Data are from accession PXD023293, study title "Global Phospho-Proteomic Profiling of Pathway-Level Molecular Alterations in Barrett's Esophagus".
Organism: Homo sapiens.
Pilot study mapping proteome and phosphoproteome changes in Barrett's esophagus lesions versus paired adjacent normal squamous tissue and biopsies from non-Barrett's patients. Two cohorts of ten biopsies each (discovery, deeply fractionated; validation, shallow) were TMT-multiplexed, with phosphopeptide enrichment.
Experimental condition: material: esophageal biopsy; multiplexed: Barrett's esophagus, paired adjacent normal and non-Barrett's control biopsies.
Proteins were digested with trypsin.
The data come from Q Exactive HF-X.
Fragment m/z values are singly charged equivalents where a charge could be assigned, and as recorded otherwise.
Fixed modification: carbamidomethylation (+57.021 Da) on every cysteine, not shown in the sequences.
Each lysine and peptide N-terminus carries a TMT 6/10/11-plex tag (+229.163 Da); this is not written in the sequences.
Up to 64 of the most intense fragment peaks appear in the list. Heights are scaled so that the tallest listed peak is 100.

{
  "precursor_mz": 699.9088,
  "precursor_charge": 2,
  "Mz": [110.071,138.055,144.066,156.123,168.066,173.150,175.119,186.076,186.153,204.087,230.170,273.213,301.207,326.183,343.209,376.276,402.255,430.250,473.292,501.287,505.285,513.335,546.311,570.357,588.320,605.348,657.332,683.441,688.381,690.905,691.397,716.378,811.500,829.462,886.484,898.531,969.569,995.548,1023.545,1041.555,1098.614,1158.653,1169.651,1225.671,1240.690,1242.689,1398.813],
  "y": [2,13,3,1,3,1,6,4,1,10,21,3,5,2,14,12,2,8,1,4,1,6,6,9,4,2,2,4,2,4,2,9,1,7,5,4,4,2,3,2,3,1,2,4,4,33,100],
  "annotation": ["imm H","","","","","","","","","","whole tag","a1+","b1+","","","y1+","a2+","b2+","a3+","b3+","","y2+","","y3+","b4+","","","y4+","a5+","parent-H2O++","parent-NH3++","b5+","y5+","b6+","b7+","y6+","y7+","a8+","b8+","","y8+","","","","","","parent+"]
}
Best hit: AEASQLGHK, 99%
Theoretical neutral mass: 1397.8033 Da; Precursor mass error: -0.2 ppm; Explained intensity: 66%; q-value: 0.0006; From protein: Talin-1 (TLN1, Q9Y490); Protein positions: 1722-1730; Taxon: Homo sapiens; Observed mass: 1397.803 Da; Residues the ladder does not order: none